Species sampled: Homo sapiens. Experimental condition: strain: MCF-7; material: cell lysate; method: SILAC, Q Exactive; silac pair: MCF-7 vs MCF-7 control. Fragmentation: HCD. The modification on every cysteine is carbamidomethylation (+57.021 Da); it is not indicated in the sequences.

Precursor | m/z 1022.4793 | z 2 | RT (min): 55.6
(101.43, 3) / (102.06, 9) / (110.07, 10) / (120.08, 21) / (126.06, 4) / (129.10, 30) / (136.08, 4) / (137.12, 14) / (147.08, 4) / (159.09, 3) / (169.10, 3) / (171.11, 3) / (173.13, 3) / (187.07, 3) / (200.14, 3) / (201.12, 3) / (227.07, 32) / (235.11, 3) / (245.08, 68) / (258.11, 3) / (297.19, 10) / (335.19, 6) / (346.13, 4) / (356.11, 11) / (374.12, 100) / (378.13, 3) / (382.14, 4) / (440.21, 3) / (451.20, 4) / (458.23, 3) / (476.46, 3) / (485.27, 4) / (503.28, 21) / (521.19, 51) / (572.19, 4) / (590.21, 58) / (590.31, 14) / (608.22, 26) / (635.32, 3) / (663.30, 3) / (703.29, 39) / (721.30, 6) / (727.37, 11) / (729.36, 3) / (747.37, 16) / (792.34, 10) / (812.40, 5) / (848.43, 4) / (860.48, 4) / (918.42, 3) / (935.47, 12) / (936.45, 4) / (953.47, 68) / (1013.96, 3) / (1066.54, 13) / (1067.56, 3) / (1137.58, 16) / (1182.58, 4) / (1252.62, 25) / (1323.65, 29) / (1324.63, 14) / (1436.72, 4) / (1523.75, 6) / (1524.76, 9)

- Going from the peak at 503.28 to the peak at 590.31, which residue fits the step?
  Gap of 87.03 observed, consistent with residue mass 87.03 for serine (S).

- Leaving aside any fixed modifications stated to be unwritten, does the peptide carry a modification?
  Yes, the peptide carries acetylation on the N-terminus.

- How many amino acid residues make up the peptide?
  Its length is 19 residues.

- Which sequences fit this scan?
  1) (+42.01)-SDEFSLADALPEHSPAKTS (high)

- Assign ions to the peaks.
  a(1) at 102.06, Imm-H at 110.07, Imm-F at 120.08, internal-PA at 169.10, internal-SL-CO at 173.13, internal-AD at 187.07, internal-AK at 200.14, internal-SL at 201.12, b(2)-H2O at 227.07, internal-FS at 235.11, b(2) at 245.08, internal-ADA at 258.11, internal-PAK at 297.19, y(3) at 335.19, b(3)-H2O at 356.11, b(3) at 374.12, internal-PEHS at 451.20, y(5)-H2O at 485.27, y(5) at 503.28, b(4) at 521.19, b(5)-H2O at 590.21, y(6) at 590.31, b(5) at 608.22, b(6)-H2O at 703.29, b(6) at 721.30, y(7) at 727.37, b(7) at 792.34, y(9)-H2O at 935.47, y(9)-NH3 at 936.45, y(9) at 953.47, prec-NH3²⁺ at 1013.96, y(10) at 1066.54, y(11) at 1137.58, y(12) at 1252.62, y(13) at 1323.65, y(14) at 1436.72, y(15) at 1523.75, y(15) 13C at 1524.76

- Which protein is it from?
  MAPK-interacting and spindle-stabilizing protein-like (MAPK1IP1L, Q8NDC0), residues 2 to 20.

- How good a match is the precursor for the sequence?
  The error is +0.4 ppm relative to the theoretical m/z of 1022.4789.

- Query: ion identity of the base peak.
  m/z 374.12 corresponds to b(3), i.e. the first 3 residues (SDE), charge 1+.